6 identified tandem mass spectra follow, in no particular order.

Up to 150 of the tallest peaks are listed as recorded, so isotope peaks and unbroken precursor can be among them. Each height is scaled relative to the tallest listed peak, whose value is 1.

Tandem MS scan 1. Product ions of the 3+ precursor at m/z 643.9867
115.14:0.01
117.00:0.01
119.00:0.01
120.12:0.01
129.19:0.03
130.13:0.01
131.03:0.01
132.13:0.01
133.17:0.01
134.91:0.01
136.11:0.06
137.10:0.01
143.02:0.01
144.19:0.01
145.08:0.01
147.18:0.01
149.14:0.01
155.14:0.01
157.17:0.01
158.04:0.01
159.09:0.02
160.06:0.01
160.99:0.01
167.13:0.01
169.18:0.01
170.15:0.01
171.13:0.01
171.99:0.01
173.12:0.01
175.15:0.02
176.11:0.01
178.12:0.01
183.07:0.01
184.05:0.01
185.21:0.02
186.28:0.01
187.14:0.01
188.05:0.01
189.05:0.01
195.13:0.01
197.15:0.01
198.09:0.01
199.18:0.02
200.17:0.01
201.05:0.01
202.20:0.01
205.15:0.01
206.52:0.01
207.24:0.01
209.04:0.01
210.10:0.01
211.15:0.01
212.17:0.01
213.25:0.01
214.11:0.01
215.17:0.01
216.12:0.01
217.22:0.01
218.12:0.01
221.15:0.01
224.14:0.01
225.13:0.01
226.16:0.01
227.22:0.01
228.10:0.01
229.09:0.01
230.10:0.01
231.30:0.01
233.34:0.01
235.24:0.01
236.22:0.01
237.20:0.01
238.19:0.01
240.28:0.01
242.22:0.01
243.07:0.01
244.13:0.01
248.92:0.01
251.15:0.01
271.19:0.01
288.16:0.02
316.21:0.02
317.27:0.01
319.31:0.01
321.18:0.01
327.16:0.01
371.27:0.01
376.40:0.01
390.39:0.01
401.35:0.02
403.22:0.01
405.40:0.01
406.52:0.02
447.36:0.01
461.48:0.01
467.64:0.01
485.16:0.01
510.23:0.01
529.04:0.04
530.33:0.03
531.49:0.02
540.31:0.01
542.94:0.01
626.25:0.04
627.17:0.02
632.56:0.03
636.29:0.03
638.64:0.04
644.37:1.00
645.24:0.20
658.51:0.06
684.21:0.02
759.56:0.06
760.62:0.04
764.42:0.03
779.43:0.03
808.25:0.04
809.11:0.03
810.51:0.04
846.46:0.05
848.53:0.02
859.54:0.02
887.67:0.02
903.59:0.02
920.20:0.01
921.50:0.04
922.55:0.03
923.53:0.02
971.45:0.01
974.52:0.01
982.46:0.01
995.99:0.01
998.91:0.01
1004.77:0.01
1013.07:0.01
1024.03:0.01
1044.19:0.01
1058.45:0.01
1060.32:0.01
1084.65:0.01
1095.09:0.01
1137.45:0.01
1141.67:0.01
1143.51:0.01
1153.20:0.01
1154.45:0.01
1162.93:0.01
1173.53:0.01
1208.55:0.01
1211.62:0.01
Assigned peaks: 658.51 (y5) | 136.11 (Y immonium) | 759.56 (y6) | 846.46 (y7) | 921.50 (b7) | 760.62 (y6+i) | 530.33 (y4) | 922.55 (b7+i) | 199.18 (a2) | 175.15 (y1) | 401.35 (y3) | 288.16 (y2) | 542.94 (b8^2) | 1084.65 (b8) | 227.22 (b2) | 461.48 (b7^2) | 157.17 (y1-H2O)
Putative IDs: {"IIQHC[+125.0477]SNYSTQELLR": 0.90}
Species: Homo sapiens

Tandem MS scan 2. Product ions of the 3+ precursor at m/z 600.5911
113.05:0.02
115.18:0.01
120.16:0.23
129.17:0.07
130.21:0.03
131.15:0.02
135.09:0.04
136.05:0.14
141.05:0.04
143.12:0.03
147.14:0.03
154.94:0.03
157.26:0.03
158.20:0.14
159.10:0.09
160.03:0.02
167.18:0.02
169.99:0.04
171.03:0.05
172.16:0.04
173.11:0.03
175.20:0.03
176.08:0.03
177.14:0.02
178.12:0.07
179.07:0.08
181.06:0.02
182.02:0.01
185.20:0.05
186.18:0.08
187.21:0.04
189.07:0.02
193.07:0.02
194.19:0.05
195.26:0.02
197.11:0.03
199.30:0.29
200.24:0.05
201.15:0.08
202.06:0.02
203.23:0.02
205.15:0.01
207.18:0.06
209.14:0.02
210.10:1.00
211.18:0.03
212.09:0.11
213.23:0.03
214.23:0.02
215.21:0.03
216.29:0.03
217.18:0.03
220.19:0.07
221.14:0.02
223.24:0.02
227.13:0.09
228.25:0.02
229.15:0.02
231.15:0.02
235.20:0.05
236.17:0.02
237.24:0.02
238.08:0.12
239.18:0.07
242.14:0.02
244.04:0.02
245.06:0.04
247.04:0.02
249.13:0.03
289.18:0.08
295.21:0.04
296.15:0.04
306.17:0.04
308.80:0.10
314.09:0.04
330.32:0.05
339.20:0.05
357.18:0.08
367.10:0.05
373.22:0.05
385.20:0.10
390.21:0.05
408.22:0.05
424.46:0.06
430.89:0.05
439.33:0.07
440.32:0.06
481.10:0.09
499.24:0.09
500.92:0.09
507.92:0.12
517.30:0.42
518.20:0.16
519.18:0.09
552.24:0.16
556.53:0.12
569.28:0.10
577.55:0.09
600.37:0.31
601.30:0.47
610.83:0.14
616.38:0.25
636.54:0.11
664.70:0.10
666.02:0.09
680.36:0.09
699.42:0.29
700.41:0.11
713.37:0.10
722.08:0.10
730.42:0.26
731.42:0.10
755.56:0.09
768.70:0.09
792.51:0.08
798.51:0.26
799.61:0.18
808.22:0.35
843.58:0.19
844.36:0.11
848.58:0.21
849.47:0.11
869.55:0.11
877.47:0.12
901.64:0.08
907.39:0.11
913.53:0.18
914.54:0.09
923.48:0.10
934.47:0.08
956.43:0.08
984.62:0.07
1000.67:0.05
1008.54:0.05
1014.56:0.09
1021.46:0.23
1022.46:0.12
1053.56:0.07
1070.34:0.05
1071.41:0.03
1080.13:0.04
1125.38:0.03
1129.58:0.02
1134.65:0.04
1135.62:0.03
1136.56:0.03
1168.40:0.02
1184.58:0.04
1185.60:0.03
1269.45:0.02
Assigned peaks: 517.30 (y3) | 808.22 (y12^2) | 730.42 (y5) | 616.38 (y4) | 120.16 (F immonium) | 1021.46 (y8) | 843.58 (y13^2) | 518.20 (y3+i) | 158.20 (a2 or y1-NH3) | 877.47 (y6) | 1022.46 (y8+i) | 636.54 (y10^2) | 713.37 (y5-NH3) | 731.42 (y5+i) | 923.48 (b8) | 308.80 (y4^2) | 499.24 (y3-H2O) | 186.18 (b2) | 934.47 (y7) | 289.18 (y2) | 1134.65 (y9) | 1184.58 (b10) | 175.20 (y1) | 1135.62 (y9+i) | 1185.60 (b10+i)
Putative IDs: {"NAC[+125.0477]DHLSGFNVC[+125.0477]NR": 0.90}
Species: Homo sapiens

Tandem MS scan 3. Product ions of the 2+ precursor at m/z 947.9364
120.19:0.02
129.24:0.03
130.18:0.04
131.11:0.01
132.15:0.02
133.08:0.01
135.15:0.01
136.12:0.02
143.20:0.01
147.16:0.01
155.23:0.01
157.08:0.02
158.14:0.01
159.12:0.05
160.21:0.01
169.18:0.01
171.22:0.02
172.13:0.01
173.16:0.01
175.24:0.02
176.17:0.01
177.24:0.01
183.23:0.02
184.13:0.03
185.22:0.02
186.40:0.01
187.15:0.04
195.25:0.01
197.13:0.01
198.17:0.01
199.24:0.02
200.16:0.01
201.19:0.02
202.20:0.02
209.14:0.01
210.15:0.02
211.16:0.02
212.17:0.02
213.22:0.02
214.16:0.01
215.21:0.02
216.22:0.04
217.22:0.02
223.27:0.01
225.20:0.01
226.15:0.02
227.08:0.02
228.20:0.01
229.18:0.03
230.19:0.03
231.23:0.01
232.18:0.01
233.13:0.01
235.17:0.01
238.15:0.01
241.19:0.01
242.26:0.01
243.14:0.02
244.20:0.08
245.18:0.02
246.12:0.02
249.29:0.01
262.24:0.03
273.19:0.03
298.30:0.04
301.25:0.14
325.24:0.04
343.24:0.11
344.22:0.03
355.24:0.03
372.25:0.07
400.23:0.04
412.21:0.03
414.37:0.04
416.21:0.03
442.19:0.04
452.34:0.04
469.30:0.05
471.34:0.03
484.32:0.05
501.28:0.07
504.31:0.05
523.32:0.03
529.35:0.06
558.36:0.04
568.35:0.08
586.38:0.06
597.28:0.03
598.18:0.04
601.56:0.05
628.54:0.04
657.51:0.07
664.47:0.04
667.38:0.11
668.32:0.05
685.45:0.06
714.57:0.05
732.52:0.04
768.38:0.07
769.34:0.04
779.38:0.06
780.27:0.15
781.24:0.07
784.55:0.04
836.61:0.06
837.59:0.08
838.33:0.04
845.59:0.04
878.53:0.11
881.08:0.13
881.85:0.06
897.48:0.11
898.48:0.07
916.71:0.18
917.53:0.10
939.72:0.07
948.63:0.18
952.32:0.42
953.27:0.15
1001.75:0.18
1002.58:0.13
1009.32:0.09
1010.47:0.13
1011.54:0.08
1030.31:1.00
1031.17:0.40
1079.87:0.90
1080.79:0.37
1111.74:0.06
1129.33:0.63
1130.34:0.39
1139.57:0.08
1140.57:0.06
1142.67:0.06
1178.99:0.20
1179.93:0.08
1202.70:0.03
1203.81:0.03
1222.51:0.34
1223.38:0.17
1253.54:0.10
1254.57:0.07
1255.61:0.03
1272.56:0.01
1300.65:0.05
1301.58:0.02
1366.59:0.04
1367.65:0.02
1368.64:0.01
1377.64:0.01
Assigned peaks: 1010.47 (y7) | 897.48 (y6) | 343.24 (b3) | 667.38 (y4) | 1253.54 (y9) | 1011.54 (y7+i) | 1139.57 (y8) | 1254.57 (y9+i) | 501.28 (a4) | 768.38 (y5) | 898.48 (y6+i) | 1140.57 (y8+i) | 529.35 (b4) | 668.32 (y4+i) | 159.12 (W immonium) | 504.31 (y3) | 769.34 (y5+i) | 325.24 (b3-H2O) | 229.18 (b2) | 211.16 (b2-H2O) | 136.12 (Y immonium) | 201.19 (a2)
Putative IDs: {"LDNWLNELETYC[+125.0477]TR": 0.90}
Species: Homo sapiens

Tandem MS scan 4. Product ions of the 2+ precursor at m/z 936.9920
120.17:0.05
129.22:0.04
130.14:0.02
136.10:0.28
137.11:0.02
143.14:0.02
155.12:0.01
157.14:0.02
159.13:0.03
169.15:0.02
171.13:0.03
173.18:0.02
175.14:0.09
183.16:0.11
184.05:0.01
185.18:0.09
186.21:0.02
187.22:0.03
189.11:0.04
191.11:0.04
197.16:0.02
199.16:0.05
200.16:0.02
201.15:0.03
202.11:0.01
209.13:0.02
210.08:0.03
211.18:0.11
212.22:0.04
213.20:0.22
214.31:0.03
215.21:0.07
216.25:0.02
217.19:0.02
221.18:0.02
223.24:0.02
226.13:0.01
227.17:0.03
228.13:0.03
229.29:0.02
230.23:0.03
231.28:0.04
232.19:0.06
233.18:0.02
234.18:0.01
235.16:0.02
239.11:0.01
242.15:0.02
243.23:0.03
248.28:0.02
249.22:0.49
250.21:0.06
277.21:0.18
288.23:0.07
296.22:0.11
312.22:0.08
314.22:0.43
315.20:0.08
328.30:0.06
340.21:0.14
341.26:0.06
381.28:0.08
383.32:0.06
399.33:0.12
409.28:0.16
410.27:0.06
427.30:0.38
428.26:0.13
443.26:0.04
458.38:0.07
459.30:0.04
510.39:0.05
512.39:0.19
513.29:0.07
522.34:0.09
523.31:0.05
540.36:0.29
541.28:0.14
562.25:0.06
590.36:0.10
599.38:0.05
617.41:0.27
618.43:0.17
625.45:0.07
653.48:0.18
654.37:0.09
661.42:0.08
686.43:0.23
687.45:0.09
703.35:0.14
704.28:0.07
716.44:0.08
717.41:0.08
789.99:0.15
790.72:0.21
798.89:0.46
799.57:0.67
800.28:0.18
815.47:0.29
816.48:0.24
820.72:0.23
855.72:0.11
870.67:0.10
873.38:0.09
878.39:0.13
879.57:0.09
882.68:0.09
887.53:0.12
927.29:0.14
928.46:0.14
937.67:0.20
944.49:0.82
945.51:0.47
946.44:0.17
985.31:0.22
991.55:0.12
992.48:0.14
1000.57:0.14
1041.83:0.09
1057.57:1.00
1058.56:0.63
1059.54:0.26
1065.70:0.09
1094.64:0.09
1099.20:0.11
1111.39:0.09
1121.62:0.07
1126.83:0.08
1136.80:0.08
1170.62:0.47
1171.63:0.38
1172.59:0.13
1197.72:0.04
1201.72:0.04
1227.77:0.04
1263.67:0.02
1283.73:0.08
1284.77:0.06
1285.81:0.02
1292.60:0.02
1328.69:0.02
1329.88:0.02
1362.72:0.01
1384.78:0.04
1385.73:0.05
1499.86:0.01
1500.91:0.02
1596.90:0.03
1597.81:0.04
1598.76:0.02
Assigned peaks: 1057.57 (y8) | 944.49 (y7) | 249.22 (a2) | 945.51 (y7+i) | 1170.62 (y9) | 798.89 (y13^2) | 1171.63 (y9+i) | 815.47 (y6) | 686.43 (y5) | 277.21 (b2) | 703.35 (b6) | 855.72 (y14^2) | 590.36 (b5) | 175.14 (y1) | 687.45 (y5+i) | 1283.73 (y10) | 288.23 (y2) | 458.38 (y4) | 704.28 (b6+i) | 383.32 (y3-H2O) | 1284.77 (y10+i) | 562.25 (a5) | 1597.81 (y13+i) | 1384.78 (y11) | 1596.90 (y13) | 157.14 (y1-H2O)
Putative IDs: {"YLPDTLLLEEC[+125.0477]GLLR": 0.90}
Species: Homo sapiens

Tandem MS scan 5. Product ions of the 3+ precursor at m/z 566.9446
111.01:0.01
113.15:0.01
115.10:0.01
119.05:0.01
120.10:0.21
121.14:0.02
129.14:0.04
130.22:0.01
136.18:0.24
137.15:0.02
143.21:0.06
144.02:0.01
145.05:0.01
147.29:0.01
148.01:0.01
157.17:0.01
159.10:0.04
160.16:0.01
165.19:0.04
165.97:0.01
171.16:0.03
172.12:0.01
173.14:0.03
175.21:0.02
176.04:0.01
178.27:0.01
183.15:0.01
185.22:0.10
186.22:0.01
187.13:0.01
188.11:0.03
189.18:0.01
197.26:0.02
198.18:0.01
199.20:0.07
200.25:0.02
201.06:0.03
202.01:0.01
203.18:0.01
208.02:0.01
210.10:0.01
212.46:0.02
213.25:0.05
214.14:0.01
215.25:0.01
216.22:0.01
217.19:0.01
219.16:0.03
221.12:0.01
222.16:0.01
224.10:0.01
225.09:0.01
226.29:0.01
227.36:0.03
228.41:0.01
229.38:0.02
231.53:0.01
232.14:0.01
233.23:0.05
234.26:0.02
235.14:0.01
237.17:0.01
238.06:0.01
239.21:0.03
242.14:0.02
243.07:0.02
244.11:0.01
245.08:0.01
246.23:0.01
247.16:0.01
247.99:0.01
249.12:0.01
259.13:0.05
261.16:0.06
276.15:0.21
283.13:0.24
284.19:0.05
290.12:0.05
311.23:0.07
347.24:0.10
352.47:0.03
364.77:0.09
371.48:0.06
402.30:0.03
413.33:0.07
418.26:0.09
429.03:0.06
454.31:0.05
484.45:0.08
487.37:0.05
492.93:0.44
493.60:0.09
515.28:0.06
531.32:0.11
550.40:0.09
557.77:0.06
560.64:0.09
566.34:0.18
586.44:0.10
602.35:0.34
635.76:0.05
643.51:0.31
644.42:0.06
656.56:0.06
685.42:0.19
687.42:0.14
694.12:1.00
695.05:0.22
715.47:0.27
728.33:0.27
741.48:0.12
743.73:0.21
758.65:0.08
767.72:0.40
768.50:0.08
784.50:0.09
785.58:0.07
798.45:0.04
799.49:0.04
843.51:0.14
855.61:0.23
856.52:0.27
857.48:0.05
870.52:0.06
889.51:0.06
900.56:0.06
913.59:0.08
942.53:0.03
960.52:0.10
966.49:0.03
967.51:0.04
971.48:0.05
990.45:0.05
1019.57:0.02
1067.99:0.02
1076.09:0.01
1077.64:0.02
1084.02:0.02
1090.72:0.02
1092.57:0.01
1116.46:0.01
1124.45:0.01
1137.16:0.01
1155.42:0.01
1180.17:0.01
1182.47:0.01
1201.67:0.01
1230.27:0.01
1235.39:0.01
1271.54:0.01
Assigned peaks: 767.72 (b12-H2O^2) | 643.51 (y9^2) | 728.33 (b7) | 856.52 (y5) | 743.73 (y11^2) | 687.42 (y10^2) | 843.51 (b8) | 741.48 (y4-H2O) | 531.32 (y3) | 185.22 (a2) | 586.44 (y8^2) | 364.77 (b7^2) | 413.33 (b4) | 971.48 (y6) | 857.48 (y5+i) | 213.25 (b2) | 129.14 (y1-H2O)
Putative IDs: {"VLISDSLDPC[+125.0477]C[+125.0477]RK": 0.90}
Species: Homo sapiens

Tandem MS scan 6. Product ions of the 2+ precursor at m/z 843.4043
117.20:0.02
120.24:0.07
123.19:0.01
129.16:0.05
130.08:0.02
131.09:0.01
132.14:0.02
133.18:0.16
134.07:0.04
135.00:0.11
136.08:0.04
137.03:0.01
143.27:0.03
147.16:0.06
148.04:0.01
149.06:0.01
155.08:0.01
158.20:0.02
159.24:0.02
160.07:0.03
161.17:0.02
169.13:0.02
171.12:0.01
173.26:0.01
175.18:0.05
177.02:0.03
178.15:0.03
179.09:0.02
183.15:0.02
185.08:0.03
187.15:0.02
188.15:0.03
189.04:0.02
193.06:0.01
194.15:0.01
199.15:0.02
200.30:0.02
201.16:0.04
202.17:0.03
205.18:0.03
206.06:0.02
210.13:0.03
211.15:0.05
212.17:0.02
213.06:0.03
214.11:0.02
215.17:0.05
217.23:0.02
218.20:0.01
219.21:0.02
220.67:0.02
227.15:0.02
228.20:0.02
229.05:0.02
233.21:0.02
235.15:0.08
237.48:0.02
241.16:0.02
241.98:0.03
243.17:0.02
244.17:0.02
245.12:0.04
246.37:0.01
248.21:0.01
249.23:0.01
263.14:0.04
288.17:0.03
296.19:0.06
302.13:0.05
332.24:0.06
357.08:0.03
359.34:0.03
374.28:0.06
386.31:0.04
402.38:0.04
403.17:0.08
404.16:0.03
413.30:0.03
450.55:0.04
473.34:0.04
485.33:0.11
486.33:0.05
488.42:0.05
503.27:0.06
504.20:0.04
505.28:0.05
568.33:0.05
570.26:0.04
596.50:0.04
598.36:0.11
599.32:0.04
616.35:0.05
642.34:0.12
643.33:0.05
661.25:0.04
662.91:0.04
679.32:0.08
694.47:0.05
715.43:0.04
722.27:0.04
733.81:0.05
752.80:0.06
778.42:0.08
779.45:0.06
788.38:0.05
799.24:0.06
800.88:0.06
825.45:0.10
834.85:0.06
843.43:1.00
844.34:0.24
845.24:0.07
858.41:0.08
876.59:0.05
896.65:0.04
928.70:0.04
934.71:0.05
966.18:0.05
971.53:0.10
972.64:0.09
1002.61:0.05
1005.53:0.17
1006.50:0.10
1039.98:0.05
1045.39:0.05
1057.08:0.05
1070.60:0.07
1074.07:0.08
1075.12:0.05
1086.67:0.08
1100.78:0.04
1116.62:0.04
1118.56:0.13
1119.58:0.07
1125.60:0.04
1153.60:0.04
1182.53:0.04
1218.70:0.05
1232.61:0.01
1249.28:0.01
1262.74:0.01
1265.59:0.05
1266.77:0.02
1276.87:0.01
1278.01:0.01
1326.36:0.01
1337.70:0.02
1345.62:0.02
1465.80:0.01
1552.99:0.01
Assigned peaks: 1005.53 (y7) | 1118.56 (y8) | 1006.50 (y7+i) | 235.15 (a2) | 778.42 (y5) | 403.17 (y2) | 679.32 (y4) | 120.24 (F immonium) | 332.24 (b3-H2O) | 503.27 (y7^2) | 568.33 (b5) | 175.18 (y1) | 245.12 (b2-H2O) | 263.14 (b2)
Putative IDs: {"DFSAFINLVEFC[+125.0477]R": 0.90}
Species: Homo sapiens

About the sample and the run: The sample was taken from Homo sapiens. Enzyme: trypsin. Fragment tolerance: 0.5 m/z.